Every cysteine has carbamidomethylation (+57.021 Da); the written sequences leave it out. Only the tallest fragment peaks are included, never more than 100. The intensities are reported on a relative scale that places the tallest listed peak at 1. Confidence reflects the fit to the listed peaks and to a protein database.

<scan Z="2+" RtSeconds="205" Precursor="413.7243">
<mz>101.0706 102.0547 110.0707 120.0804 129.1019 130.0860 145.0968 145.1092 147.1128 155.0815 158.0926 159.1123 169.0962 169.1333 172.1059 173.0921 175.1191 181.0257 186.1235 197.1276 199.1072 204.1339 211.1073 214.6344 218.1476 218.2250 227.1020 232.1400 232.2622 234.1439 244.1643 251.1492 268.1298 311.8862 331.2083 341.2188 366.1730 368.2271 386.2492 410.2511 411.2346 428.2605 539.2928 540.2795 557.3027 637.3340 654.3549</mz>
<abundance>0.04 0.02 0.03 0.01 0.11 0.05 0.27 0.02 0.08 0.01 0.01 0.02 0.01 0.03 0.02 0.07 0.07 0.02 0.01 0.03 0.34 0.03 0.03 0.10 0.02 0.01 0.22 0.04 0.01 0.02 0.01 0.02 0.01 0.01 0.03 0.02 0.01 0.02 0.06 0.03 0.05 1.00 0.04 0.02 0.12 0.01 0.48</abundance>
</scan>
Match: TAPEPVGR
Estimated confidence: 99%
Mods: none; Elemental formula: C35H59N11O12; Mass error: -0.5 ppm; Bond coverage: 6 of 7; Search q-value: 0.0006
Fragment assignments:
mz,ion
175.1191,y1
232.1400,y2
331.2083,y3
428.2605,y4
214.6344,y4^2
557.3027,y5
654.3549,y6
173.0921,b2
158.0926,y1-17
410.2511,y4-18
411.2346,y4-17
539.2928,y5-18
540.2795,y5-17
637.3340,y6-17
155.0815,b2-18
145.0968,a2
169.0962,int AP
169.1333,int PV-28
197.1276,int PV
199.1072,int PE-28
227.1020,int PE
102.0547,imm(E)

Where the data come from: The digestion used trypsin. Instrument of acquisition: Orbitrap Fusion Lumos.